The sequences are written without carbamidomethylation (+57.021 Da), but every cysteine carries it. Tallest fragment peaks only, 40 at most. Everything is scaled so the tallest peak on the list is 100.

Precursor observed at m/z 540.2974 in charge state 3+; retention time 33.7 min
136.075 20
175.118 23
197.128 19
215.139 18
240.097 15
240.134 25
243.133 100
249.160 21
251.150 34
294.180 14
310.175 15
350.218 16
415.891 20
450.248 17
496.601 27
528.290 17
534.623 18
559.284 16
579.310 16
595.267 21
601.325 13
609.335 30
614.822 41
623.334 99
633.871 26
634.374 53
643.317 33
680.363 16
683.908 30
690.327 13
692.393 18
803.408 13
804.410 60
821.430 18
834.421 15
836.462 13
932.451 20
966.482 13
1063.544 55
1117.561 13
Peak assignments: 966.482 y_8 | 1063.544 y_9 | 623.334 b_11++ | 243.133 y_2-H2O | 614.822 b_11-NH3++ | 534.623 precursor-NH3+++
Candidate peptides:
- KAVEKPPQTEHIEL [0.60]
- something else [0.40]

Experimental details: Origin (species): Homo sapiens. Sample conditions: material: retinal pigment epithelium, organelle-enriched fraction; clinical group: no AMD (Minnesota Grading System stage 1). The protease here was trypsin. The measurements were made on Orbitrap Fusion Lumos.